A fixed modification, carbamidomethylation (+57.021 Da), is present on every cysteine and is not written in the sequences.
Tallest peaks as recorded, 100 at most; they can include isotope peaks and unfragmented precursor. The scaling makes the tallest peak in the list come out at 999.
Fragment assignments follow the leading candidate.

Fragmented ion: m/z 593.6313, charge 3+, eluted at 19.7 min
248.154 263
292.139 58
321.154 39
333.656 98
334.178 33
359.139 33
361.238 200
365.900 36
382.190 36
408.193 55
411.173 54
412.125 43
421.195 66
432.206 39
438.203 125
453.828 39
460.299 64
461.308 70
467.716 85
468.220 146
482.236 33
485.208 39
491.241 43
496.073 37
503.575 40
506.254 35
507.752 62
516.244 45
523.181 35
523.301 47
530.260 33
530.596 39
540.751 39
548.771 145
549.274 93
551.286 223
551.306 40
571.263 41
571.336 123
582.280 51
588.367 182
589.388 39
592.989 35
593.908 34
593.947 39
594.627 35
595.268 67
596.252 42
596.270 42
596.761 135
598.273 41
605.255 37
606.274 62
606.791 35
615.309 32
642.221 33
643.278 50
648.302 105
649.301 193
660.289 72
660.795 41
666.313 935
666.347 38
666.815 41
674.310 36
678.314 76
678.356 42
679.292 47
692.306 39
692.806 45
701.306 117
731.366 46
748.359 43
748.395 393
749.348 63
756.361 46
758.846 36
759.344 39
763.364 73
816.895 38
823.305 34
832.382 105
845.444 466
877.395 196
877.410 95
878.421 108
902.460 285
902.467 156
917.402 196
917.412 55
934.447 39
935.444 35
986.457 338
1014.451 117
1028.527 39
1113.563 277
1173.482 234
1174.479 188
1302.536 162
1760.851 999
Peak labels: 248.15 y2, 361.24 y3, 588.37 y5, 748.40 y6, 845.44 y7, 902.47 y8, 1113.56 y10, 438.20 b4, 551.29 b5, 666.31 b6, 333.66 b6++, 763.36 b7, 382.19 b7++, 877.41 b8, 934.45 b9, 467.72 b9++, 516.24 b10++, 596.25 b11++, 660.29 b12++, 816.90 b15++, 571.34 y5-NH3, 731.37 y6-NH3, 548.77 y10-NH3++, 606.27 y11-NH3++, 292.14 b3-H2O, 648.30 b6-H2O, 649.30 b6-NH3, 917.41 b9-NH3, 1014.45 b10-NH3, 1173.48 b11-H2O, 1302.54 b12-NH3, 701.31 b13-NH3++, 549.27 y10-NH3++ isotope, 660.80 b12++ isotope, 935.44 b9 isotope, 1174.48 b11-H2O isotope
Rank 1: ATHQLDPNGPCQVITK, 99%
Calculated mass: 1777.8781 Da
Bond coverage: 12 of 15
Observed mass: 1777.872 Da
Order not shown by the fragments: A1-Q4

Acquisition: Protein digestion was performed with trypsin.